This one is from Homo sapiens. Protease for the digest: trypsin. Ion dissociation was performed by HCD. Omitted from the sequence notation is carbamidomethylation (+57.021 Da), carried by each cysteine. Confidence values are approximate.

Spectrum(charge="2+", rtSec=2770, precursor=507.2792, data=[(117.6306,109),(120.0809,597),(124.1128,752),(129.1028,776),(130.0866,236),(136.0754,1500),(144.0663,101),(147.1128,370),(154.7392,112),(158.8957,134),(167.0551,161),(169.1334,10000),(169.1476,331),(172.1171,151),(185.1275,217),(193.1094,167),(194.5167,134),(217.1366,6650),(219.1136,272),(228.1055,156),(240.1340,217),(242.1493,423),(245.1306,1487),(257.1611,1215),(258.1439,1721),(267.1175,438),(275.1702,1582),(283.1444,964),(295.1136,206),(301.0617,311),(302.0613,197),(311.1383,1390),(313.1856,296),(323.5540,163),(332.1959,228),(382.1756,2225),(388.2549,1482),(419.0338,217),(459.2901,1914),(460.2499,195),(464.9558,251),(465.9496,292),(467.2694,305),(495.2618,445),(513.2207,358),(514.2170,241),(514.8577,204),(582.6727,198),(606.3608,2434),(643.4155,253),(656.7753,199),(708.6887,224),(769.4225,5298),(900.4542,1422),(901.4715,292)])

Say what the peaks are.
147.1128,y1 +K
275.1702,y2 +Q
388.2549,y3 +L
459.2901,y4 +A
606.3608,y5 +F
769.4225,y6 +Y
900.4542,y7 +M
245.1306,b2 +LM
129.1028,y1-H2O
130.0866,y1-NH3
257.1611,y2-H2O
258.1439,y2-NH3
217.1366,a2
185.1275,internal AL
219.1136,internal FA
242.1493,internal LQ
283.1444,internal YF-CO
311.1383,internal YF
313.1856,internal ALQ
332.1959,internal FAL
382.1756,internal YFA
495.2618,internal YFAL
120.0809,F immonium
136.0754,Y immonium

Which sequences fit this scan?
LMYFALQK
How sure: secure, 99%

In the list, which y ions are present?
y1, y2, y3, y4, y5, y6 and y7.

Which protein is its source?
F-box only protein 25 (FBXO25, Q8TCJ0), residues 298 to 305.

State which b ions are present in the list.
b2.

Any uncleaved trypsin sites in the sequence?
No, none.